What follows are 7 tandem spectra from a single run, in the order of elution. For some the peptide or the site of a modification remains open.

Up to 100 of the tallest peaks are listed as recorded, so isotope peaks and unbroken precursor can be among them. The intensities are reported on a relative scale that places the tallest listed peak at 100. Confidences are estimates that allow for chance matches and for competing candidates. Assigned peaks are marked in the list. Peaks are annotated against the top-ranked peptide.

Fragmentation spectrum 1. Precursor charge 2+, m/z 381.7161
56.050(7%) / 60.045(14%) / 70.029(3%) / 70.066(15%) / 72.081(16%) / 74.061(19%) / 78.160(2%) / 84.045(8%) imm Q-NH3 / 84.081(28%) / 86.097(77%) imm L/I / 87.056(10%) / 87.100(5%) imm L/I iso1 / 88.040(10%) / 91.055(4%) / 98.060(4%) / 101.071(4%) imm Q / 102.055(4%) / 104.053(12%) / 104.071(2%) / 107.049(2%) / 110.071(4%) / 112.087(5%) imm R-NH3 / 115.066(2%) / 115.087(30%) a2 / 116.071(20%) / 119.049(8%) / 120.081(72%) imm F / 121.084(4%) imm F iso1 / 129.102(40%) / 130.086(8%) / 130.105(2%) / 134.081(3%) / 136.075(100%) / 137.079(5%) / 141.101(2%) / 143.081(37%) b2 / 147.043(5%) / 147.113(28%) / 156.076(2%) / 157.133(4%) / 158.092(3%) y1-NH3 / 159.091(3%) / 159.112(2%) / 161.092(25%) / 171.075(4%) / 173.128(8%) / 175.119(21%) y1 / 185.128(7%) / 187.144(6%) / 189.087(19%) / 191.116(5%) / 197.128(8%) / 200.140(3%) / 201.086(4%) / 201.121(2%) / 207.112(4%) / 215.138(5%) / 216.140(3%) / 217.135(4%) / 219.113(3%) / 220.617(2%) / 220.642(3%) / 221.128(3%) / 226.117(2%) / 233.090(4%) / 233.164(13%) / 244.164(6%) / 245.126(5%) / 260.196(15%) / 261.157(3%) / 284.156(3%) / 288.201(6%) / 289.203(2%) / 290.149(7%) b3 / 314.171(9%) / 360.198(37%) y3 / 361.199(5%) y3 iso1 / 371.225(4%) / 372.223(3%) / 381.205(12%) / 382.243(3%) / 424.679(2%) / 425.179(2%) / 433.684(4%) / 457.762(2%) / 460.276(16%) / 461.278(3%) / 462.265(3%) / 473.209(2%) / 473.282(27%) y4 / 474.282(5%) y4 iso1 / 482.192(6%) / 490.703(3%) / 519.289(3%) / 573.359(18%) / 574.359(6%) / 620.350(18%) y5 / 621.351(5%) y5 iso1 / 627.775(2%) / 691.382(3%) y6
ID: AAFLGQR - 95%
Monoisotopic mass: 761.4184 Da; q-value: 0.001; Order not shown by the fragments: G5-Q6

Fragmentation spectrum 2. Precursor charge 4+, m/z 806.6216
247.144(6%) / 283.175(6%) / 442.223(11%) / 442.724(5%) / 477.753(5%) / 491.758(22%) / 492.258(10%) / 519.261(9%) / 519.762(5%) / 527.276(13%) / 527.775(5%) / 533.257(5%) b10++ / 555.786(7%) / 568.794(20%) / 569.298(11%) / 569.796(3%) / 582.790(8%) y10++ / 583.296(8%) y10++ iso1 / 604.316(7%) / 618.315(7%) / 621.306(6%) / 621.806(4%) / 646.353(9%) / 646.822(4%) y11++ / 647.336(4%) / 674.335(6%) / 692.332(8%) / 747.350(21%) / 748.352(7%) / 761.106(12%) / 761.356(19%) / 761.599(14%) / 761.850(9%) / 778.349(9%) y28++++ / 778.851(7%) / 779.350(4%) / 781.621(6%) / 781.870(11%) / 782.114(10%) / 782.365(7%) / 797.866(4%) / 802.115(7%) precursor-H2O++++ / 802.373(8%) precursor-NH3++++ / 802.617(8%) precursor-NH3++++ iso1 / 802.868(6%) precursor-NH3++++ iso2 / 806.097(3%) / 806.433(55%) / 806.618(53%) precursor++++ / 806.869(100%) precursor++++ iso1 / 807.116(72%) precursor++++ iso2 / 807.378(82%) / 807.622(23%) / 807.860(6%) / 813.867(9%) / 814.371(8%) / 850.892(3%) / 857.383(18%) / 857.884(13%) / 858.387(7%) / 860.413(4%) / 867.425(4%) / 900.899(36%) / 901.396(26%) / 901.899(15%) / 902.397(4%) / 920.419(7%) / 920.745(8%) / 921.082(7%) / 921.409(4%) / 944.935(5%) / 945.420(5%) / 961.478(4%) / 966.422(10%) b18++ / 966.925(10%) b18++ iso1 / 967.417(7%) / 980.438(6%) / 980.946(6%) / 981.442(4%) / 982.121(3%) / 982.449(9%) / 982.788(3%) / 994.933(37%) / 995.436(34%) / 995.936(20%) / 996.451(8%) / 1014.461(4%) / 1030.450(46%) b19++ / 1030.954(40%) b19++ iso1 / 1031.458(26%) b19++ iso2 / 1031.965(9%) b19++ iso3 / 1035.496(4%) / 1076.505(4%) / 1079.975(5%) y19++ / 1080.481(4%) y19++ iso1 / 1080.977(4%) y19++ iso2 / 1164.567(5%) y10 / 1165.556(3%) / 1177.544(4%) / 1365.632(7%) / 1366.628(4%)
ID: LHAVDEELASSPVCMDSFQPMDDSLIAFR - 60%
Likely also present: VFSTTDTLPSDDVSK [z=2] - 247.14 is b2, 747.35 is y7, 961.48 is y9, 1076.51 is y10, 1177.54 is y11, 1365.63 is y13

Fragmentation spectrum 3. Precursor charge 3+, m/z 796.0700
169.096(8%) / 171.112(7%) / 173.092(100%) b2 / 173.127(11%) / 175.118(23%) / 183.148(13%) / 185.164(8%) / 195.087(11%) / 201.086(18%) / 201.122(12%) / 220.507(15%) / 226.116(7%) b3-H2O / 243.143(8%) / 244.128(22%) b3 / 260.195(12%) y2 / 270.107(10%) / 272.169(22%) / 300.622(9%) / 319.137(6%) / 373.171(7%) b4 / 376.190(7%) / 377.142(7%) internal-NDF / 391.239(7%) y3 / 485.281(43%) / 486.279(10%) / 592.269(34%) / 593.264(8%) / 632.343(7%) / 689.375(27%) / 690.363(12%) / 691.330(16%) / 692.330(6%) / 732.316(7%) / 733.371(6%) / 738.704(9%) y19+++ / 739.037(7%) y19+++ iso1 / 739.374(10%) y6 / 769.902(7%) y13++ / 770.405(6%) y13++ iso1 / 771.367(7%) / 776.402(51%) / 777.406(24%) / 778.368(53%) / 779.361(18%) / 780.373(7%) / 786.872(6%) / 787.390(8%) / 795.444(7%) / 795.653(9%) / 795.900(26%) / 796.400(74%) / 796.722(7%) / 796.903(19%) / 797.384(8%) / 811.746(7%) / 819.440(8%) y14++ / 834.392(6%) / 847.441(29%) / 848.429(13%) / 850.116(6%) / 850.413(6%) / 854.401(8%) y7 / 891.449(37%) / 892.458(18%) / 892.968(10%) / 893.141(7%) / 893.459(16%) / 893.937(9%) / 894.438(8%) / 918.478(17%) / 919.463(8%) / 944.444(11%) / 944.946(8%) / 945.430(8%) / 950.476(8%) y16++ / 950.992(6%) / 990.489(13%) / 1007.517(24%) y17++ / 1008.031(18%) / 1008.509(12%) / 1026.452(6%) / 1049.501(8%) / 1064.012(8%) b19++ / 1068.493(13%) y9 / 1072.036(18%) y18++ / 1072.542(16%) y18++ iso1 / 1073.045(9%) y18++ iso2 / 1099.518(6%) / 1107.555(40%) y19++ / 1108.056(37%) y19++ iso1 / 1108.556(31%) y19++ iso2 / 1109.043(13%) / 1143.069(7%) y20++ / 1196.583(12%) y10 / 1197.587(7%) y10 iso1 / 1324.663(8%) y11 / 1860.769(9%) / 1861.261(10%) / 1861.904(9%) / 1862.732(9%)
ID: TAAENDFVTLKKDVDNAYMIK - 99%
Monoisotopic mass: 2385.1886 Da; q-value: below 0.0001; Order not shown by the fragments: D6-F7, T9-L10, D13-V14, N16-Y18, I20-K21

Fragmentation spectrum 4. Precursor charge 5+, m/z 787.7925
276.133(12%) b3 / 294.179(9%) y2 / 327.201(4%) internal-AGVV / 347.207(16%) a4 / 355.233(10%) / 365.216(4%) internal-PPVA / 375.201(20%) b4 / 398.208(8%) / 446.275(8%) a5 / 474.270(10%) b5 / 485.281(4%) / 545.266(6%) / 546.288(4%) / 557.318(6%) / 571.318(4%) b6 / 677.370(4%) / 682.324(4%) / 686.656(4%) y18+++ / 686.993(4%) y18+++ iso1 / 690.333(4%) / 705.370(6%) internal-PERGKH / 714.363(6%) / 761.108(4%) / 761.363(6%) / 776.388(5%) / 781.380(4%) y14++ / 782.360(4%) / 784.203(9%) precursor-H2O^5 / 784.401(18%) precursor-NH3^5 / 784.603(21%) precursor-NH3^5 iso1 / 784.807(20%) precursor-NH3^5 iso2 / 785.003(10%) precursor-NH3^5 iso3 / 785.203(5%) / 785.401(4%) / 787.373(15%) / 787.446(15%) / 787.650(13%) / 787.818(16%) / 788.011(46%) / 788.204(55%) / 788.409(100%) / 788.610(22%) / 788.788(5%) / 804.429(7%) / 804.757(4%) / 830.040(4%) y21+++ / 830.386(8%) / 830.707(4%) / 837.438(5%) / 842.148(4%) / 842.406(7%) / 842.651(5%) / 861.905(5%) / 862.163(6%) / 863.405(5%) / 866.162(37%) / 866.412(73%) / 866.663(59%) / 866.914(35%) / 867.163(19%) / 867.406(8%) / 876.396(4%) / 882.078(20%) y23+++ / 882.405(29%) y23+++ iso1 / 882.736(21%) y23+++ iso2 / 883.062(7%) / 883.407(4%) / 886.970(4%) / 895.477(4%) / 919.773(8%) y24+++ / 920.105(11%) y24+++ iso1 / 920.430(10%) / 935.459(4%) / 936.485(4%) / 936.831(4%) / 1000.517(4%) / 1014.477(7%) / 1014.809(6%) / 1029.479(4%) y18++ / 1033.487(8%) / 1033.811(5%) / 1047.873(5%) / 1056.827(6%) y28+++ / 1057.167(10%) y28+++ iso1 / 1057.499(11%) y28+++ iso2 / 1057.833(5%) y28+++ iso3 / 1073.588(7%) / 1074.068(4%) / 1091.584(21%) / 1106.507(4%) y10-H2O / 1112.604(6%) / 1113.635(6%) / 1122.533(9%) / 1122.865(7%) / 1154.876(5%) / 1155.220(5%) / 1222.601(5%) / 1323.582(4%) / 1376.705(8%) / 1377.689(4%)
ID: FAGVVPPVAGPWLGVEWDNPERGKHDGSHEGTVYFK - 90%
Monoisotopic mass: 3933.9227 Da; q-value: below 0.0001; Order not shown by the fragments: F1-G3, P7-V8, A9-W12, G14-V15, E16-D18, N19-R22, G23-Y34, F35-K36

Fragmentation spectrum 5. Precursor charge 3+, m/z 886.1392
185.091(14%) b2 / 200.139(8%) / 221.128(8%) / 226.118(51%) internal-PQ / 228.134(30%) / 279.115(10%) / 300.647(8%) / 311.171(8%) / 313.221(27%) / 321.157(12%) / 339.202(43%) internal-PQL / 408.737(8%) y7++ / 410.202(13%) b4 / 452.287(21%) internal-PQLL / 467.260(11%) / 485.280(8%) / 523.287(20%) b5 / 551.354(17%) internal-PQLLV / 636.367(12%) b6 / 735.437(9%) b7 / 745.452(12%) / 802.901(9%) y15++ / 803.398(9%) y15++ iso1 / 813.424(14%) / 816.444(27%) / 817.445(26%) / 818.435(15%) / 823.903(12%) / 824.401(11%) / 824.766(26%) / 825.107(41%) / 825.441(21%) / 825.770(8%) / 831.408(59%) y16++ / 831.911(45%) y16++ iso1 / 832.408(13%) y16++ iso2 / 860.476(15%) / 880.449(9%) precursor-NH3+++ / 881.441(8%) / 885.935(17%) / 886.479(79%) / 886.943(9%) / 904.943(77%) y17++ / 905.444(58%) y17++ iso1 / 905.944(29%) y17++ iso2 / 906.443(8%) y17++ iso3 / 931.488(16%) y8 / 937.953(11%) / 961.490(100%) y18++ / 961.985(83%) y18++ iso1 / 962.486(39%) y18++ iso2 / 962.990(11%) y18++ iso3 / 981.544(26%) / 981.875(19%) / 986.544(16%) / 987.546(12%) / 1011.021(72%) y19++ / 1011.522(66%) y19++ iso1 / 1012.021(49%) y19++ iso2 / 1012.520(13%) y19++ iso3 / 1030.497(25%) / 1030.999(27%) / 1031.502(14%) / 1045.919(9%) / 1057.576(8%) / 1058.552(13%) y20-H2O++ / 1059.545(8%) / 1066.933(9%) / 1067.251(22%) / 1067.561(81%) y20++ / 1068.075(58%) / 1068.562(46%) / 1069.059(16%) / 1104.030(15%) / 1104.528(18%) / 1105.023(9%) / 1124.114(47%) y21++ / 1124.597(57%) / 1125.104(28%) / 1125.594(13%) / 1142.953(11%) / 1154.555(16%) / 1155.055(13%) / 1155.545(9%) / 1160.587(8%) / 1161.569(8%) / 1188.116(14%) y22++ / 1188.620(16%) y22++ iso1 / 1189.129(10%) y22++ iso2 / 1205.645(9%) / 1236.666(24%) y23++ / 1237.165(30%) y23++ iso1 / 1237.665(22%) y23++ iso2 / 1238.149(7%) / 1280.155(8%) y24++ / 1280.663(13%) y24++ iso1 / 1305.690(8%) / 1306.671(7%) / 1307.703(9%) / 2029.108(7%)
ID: PSPQLLVLFGSQTGTAQDVSERLGR - 99%
Monoisotopic mass: 2655.3980 Da; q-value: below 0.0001; Order not shown by the fragments: S11-Q17, V19-R25

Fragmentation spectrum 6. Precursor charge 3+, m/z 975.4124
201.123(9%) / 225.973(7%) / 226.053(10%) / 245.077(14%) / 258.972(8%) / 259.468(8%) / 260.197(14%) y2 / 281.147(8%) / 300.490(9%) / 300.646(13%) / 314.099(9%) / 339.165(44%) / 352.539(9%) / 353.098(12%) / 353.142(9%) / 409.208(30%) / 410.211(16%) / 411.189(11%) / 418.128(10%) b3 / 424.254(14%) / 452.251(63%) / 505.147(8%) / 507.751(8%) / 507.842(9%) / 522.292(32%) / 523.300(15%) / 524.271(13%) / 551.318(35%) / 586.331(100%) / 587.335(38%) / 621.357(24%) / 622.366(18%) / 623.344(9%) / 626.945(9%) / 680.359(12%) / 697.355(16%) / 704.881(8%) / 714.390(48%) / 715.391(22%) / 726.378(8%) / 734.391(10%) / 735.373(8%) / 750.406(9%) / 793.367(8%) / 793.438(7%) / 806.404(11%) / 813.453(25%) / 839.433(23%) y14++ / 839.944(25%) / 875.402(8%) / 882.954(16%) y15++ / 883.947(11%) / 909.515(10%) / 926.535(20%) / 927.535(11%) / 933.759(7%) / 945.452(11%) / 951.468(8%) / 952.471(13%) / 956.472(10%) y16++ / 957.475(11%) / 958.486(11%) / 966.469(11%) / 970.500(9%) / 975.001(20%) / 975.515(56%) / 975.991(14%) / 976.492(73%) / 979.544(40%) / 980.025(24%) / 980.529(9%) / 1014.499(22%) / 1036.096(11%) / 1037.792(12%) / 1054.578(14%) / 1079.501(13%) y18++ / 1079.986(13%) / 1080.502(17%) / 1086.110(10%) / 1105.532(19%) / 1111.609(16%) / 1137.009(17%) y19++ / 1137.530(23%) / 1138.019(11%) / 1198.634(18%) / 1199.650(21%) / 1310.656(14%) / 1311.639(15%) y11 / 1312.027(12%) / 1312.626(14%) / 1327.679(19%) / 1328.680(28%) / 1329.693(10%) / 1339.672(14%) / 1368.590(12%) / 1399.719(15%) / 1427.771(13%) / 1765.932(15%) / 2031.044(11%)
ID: [+42.0106]-MEDSM[+15.9949]DMDM[+15.9949]SPLRPQNYLFGCELK - 80%

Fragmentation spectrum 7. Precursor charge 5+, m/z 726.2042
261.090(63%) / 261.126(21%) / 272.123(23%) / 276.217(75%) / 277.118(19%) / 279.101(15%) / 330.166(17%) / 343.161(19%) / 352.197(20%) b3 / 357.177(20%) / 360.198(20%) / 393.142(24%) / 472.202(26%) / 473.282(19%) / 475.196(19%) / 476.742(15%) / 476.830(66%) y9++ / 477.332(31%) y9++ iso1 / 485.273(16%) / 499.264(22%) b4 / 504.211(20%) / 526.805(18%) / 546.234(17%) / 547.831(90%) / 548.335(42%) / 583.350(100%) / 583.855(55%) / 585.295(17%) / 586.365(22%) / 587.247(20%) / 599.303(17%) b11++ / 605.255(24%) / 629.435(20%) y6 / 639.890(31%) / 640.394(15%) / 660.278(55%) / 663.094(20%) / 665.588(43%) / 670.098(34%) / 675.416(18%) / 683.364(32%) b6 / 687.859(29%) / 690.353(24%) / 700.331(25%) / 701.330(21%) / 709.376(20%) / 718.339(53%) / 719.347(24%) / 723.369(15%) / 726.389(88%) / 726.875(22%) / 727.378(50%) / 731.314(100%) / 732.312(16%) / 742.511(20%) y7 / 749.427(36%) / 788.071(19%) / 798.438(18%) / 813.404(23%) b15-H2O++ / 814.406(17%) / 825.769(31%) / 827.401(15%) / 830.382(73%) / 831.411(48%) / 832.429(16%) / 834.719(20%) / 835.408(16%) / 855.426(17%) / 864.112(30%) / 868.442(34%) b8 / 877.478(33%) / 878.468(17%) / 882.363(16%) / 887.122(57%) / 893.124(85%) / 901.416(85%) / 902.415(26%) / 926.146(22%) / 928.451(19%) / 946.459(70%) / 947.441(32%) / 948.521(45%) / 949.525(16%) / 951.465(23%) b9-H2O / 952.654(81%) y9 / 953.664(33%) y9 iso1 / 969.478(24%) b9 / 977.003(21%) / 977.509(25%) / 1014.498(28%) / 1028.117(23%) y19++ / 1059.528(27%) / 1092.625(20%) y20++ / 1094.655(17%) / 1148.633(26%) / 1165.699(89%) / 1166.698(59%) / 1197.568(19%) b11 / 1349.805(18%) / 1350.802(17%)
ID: TIHFPSGQTLDVFEAAELYQKEGIPLIILAGKK - 90%
Monoisotopic mass: 3625.9760 Da; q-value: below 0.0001; Order not shown by the fragments: T1-H3, P5-S6, G7-Q8, L10-D11, V12-F13, A15-I24, P25-L26, I28-K33
Likely also present: M[+15.9949]LDQTLLDLNEM [z=2] - 261.13 is b2, 279.10 is y2, 393.14 is y3, 504.21 is b4, 718.34 is b6, 946.46 is b8

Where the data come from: Organism(s): Homo sapiens. Sample conditions: strain: HEK293; material: cell lysate; extract: GFP-Trap affinity pull-down. Digested with trypsin. The mass spectrometer used was Q Exactive HF-X, with HCD as the fragmentation method.